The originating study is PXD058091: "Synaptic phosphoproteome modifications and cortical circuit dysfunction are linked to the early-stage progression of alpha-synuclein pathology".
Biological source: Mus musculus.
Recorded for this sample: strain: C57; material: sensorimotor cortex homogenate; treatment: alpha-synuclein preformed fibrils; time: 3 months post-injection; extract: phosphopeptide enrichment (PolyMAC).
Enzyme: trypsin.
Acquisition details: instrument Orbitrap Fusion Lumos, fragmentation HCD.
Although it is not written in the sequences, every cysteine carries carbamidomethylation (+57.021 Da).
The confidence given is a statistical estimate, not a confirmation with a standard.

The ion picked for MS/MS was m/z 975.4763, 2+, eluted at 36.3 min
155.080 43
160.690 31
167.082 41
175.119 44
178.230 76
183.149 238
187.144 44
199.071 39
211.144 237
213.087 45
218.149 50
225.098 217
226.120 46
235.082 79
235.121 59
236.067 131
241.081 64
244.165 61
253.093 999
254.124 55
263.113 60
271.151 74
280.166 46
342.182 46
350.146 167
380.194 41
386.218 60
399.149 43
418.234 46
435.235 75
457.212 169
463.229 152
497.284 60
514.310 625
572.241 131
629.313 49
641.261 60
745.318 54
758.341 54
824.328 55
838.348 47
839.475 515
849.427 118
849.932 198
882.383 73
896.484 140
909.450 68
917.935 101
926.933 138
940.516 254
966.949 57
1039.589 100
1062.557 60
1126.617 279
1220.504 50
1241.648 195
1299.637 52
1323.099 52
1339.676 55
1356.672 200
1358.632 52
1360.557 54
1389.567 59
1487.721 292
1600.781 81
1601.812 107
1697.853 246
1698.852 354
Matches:
- DHPLMDDSVTPIDNRPK | 99%
Formula: C82H132N24O29S | Theoretical neutral mass: 1948.9313 Da | Cleavages seen: 11 of 16 | Observed mass: 1948.938 Da | Residues whose order the peaks leave open: D1-H2, P11-D13, N14-R15, P16-K17
Ions assigned: 253.093 = b2+; 514.310 = y4+; 839.475 = y7+; 1698.852 = y15+ 13C; 1487.721 = y13+; 1126.617 = y10+; 940.516 = y8+; 1697.853 = y15+; 183.149 = int(PL-CO); 211.144 = int(PL); 225.098 = a2+; 1356.672 = y12+; 849.932 = y15++ 13C; 1241.648 = y11+; 457.212 = int(PLMD); 350.146 = b3+; 463.229 = b4+; 572.241 = int(PLMDD); 849.427 = y15++; 1039.589 = y9+; 1600.781 = y14+; 235.082 = b2-H2O+; 435.235 = a4+; 271.151 = int(NR); 909.450 = y16-NH3++; 244.165 = y2+; 497.284 = y4-NH3+; 235.121 = int(HP); 966.949 = p-NH3++; 824.328 = b7+; 342.182 = int(PLM)